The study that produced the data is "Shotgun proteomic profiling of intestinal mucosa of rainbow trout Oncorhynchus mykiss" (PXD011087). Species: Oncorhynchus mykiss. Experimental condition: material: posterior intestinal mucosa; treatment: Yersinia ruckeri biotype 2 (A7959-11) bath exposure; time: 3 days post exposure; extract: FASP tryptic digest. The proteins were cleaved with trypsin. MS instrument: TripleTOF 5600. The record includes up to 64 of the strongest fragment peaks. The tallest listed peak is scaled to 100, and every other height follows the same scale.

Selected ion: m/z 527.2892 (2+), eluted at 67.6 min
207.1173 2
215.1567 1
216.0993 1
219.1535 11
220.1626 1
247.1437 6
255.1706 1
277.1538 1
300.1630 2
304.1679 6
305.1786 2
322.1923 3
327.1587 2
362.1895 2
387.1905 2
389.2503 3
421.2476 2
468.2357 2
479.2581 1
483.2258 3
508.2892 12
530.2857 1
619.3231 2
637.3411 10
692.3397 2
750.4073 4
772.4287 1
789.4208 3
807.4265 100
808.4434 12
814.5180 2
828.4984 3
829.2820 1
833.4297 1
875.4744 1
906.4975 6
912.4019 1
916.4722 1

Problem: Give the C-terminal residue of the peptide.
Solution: Arginine [R].

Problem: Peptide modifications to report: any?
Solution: No modification to report.

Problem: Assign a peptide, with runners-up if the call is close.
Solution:
#1 FVGLESVFR (99%)

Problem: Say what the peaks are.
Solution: y7 807.4265, y4 508.2892, a2 219.1535, y5 637.3411, b2 247.1437, b3 304.1679, y8 906.4975, y6 750.4073, y2 322.1923, y7-H2O 789.4208, y5-H2O 619.3231, y3 421.2476

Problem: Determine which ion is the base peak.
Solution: m/z 807.4265: y7, the last 7 residues (GLESVFR), charge 1+.

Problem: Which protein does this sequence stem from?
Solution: 15-oxoprostaglandin 13-reductase (LOC110518336, A0A060XXQ6), residues 368 to 376.

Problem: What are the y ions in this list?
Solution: y2, y3, y4, y5, y6, y7 and y8.

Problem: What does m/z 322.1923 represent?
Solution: m/z 322.1923 is assigned as y2, that is, the last 2 residues (FR), charge 1+.